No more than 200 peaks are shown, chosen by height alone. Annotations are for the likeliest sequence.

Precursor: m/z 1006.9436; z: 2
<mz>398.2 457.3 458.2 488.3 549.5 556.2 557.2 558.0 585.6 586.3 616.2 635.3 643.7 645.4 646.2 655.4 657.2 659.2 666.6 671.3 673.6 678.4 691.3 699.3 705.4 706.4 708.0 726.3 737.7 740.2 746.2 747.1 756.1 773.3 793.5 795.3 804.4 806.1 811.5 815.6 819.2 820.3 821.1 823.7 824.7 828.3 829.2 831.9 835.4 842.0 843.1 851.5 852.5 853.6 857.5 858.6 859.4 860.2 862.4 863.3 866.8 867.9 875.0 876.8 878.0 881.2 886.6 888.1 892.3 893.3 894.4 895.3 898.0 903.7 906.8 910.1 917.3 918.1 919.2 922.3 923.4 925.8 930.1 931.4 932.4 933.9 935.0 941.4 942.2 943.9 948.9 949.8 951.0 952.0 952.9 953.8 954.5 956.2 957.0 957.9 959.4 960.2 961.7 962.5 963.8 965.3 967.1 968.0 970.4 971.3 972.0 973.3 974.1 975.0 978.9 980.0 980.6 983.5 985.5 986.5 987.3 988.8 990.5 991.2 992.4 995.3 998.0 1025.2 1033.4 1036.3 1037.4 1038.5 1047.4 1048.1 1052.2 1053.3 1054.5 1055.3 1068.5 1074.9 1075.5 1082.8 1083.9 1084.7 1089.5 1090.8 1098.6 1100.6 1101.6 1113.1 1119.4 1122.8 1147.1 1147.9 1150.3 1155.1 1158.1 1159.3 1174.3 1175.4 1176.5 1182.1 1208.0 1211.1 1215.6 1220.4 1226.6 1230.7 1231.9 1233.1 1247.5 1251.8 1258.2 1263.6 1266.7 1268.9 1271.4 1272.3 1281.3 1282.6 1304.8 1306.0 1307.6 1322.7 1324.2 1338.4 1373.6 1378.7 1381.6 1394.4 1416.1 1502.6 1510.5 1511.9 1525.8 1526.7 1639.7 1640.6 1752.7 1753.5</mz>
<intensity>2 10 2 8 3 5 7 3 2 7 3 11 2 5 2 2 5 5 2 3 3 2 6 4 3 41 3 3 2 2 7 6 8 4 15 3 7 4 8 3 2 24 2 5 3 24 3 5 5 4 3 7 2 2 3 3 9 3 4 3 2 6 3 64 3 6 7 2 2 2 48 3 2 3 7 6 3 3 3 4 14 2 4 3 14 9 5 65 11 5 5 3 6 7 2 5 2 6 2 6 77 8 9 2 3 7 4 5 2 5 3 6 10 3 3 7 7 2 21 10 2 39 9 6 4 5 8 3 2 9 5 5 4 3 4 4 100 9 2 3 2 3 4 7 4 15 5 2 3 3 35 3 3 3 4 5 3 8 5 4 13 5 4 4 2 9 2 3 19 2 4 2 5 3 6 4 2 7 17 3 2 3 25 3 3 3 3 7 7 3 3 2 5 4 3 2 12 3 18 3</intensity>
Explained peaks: 862.4: y7, 959.4: y8 +P, 1119.4: y9 +C[+57.0215], 1220.4: y10 +T, 1307.6: y11 +S, 488.3: b2 +[+229.1629]-EE, 635.3: b3 +F, 706.4: b4 +A, 793.5: b5 +S, 894.4: b6 +T, 1054.5: b7 +C[+57.0215], 1381.6: b10 +PDD, 1639.7: b12 +EE, 1752.7: b13 +I, 895.3: b6 M+1, 960.2: y8 M+1, 1055.3: b7 M+1, 1640.6: b12 M+1
What it could be: {"[+229.1629]-EEFASTC[+57.0215]PDDEEIEL": "almost certain"}
PTMs: a TMT 6/10/11-plex tag on the N-terminus and carbamidomethylation on C7
Elemental formula: C82[13C]4H130N17[15N]O35S
Intensity explained: 29%
Bond coverage: 10 of 14
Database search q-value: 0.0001
Protein: Chloride intracellular channel protein 1 (Clic1, Q6MG61)
Taxon: Rattus norvegicus
Residues whose order the peaks leave open: E1-E2, E14-L15

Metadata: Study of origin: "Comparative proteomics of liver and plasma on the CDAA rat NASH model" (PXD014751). Sampled organism(s): Rattus norvegicus. Sample conditions: strain: Han Wistar (RjHan:WI); time: 12 weeks on diet; diet: CDAA and CSAA animals mixed in one TMT plex. Cleaved with trypsin. Mass spectrometer Orbitrap Fusion Lumos, fragmentation CID. Low-resolution MS/MS; allow 0.5 m/z on fragment masses.